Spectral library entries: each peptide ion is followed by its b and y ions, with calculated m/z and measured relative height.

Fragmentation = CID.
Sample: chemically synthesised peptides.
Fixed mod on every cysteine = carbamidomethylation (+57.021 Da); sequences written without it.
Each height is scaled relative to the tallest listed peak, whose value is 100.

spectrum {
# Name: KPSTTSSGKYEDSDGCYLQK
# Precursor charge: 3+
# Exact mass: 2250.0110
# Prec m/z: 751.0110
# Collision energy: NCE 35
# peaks
226.155 3 [b2]
258.145 3 [b5^2+]
275.171 3 [y2]
276.163 4 [y4^2+]
301.661 3 [b6^2+]
313.187 6 [b3]
345.177 3 [b7^2+]
356.178 3 [y5^2+]
373.688 3 [b8^2+]
384.689 3 [y6^2+]
388.255 4 [y3]
414.235 6 [b4]
442.203 3 [y7^2+]
485.719 3 [y8^2+]
515.282 4 [b5]
519.267 4 [b10^2+]
543.232 6 [y9^2+]
551.319 3 [y4]
583.788 22 [b11^2+]
602.314 7 [b6]
607.753 7 [y10^2+]
641.302 32 [b12^2+]
684.818 17 [b13^2+]
689.346 19 [b7]
711.349 17 [y5]
742.331 100 [b14^2+]
768.371 22 [y6]
781.843 7 [y13^2+]
825.359 4 [y14^2+]
868.875 10 [y15^2+]
874.463 10 [b9]
883.398 9 [y7]
919.399 10 [y16^2+]
932.389 10 [b17^2+]
970.430 48 [y8]
988.931 14 [b18^2+]
1013.439 33 [y18^2+]
1037.526 3 [b10]
1052.960 20 [b19^2+]
1061.965 62 [y19^2+]
1085.457 23 [y9]
1214.499 10 [y10]
1281.596 1 [b12]
1377.563 7 [y11]
1562.679 3 [y13]
}

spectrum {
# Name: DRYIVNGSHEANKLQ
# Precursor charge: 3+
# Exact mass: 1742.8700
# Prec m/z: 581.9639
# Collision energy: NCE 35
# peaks
260.160 10 [y2]
272.135 3 [b2]
388.255 4 [y3]
409.711 4 [b7^2+]
420.222 28 [y7^2+]
435.199 3 [b3]
463.738 6 [y8^2+]
492.249 6 [y9^2+]
502.298 10 [y4]
521.757 25 [b9^2+]
548.283 10 [b4]
549.270 10 [y10^2+]
573.336 31 [y5]
586.278 13 [b10^2+]
598.805 3 [y11^2+]
621.797 18 [b11^2+]
647.351 15 [b5]
655.347 4 [y12^2+]
678.818 22 [b12^2+]
702.378 31 [y6]
736.878 10 [y13^2+]
742.866 40 [b13^2+]
761.394 9 [b6]
799.408 100 [b14^2+]
818.416 9 [b7]
839.437 7 [y7]
905.448 28 [b8]
1042.506 3 [b9]
1171.549 1 [b10]
}

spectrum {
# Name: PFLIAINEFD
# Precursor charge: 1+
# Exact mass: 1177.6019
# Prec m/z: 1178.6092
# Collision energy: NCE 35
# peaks
358.213 15 [b3]
471.297 25 [b4]
524.199 4 [y4]
542.334 55 [b5]
637.283 7 [y5]
655.418 66 [b6]
708.320 14 [y6]
769.461 22 [b7]
821.404 13 [y7]
898.503 100 [b8]
934.488 7 [y8]
1045.572 81 [b9]
}

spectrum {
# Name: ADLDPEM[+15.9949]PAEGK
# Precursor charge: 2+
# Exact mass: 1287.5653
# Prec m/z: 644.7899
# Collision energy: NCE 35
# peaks
187.071 2 [b2]
204.134 6 [y2]
300.155 7 [b3]
324.655 3 [y6^2+]
333.177 2 [y3]
389.176 7 [y7^2+]
415.182 42 [b4]
437.702 31 [y8^2+]
495.216 11 [y9^2+]
501.267 27 [y5]
512.235 2 [b5]
551.758 21 [y10^2+]
609.271 4 [y11^2+]
777.345 3 [y7]
788.313 21 [b7]
874.398 100 [y8]
956.403 4 [b9]
989.424 18 [y9]
1085.446 16 [b10]
1102.509 2 [y10]
1142.467 2 [b11]
}

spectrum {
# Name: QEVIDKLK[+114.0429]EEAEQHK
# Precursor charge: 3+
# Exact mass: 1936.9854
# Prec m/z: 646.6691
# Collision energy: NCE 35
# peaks
206.619 1 [y3^2+]
258.108 10 [b2]
271.140 4 [y4^2+]
284.172 8 [y2]
306.659 5 [y5^2+]
357.177 10 [b3]
371.180 8 [y6^2+]
412.230 15 [y3]
413.737 2 [b7^2+]
435.701 7 [y7^2+]
470.261 4 [b4]
534.806 3 [b8^2+]
541.273 15 [y4]
556.770 43 [y8^2+]
585.288 15 [b5]
599.327 28 [b9^2+]
612.310 39 [y5]
613.312 41 [y9^2+]
663.849 3 [b10^2+]
677.360 100 [y10^2+]
699.367 7 [b11^2+]
713.383 5 [b6]
734.873 93 [y11^2+]
741.353 25 [y6]
763.888 9 [b12^2+]
791.415 81 [y12^2+]
826.467 9 [b7]
827.918 10 [b13^2+]
840.949 69 [y13^2+]
870.395 36 [y7]
896.447 26 [b14^2+]
905.471 13 [y14^2+]
}